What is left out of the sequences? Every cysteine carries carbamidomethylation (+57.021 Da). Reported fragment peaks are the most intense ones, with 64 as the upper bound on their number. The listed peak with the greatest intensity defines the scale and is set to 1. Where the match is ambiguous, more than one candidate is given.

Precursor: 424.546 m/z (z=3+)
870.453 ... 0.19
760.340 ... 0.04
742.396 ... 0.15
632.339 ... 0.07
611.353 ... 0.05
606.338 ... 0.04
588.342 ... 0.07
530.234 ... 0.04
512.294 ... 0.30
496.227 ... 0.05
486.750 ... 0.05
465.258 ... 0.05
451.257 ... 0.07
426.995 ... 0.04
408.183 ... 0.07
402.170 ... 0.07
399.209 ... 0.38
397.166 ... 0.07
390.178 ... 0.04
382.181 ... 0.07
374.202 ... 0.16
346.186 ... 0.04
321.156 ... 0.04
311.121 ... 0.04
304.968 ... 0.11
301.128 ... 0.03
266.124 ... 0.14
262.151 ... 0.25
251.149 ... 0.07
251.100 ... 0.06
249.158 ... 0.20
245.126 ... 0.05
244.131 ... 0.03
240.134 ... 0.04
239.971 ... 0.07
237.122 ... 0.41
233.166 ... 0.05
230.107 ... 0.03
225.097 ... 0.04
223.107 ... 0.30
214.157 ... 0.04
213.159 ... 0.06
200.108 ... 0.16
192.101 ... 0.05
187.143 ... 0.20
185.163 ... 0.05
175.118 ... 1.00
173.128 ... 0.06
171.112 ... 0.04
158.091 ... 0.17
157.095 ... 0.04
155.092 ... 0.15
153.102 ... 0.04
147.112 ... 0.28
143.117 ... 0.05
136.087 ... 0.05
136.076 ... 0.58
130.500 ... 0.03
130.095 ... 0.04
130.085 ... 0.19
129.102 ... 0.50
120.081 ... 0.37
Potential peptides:
- TYHQMVLHSR, 99%
Modifications: none
Molecular formula: C55H86N18O15S
Calculated mass: 1270.6241 Da
Bonds covered: 7 of 9
Species: Mus musculus
Peak annotations:
175.118 y1 +R
262.151 y2 +S
399.209 y3 +H
200.108 y3^2
512.294 y4 +L
611.353 y5 +V
742.396 y6 +M
870.453 y7 +Q
402.170 b3 +TYH
530.234 b4 +Q
760.340 b6 +MV
158.091 y1-NH3
245.126 y2-NH3
382.181 y3-NH3
237.122 a2
185.163 int. VL-CO
213.159 int. VL
225.097 int. HS
251.149 int. LH
266.124 int. HQ
301.128 int. YH
397.166 int. HQM
136.076 imm Y

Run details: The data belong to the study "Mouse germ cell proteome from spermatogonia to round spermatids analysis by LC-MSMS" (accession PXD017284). The sample originates from Mus musculus. Conditions of this sample: material: male germ cells; fraction: fraction 4. Protease for the digest: trypsin. Run on Q Exactive HF, fragmented with HCD.